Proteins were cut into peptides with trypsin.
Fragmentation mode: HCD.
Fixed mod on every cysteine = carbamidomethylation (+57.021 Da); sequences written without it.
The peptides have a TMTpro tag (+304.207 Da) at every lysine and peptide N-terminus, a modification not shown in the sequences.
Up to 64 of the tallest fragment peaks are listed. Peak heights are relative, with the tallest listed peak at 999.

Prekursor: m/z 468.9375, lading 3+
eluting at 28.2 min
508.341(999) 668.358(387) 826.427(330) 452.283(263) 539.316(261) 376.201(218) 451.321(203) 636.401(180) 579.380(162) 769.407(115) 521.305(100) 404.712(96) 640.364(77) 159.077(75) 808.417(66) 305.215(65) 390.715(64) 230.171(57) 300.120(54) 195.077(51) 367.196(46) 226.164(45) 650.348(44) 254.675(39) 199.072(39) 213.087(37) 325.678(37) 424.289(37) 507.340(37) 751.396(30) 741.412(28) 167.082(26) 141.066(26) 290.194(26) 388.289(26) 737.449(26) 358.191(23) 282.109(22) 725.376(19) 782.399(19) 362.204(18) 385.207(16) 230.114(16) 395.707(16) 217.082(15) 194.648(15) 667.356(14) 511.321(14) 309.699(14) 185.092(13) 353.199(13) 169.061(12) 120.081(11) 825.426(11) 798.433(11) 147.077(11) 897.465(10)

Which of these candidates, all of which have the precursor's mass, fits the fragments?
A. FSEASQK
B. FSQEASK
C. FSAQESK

Option A, FSEASQK. For the b and y ions, the match counts are 9 for A, 4 for B and 4 for C.

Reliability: good
What each peak is: 120.081 Imm-F | 141.066 int AS-H2O | 159.077 int AS | 199.072 int SE-H2O | 217.082 int SE | 226.164 y1²⁺ | 290.194 y2²⁺ | 305.215 tag ion | 424.289 a1 | 451.321 y1 | 452.283 b1 | 511.321 a2 | 521.305 b2-H2O | 539.316 b2 | 579.380 y2 | 640.364 a3 | 650.348 b3-H2O | 668.358 b3 | 737.449 y4 | 798.433 a5 | 808.417 b5-H2O | 826.427 b5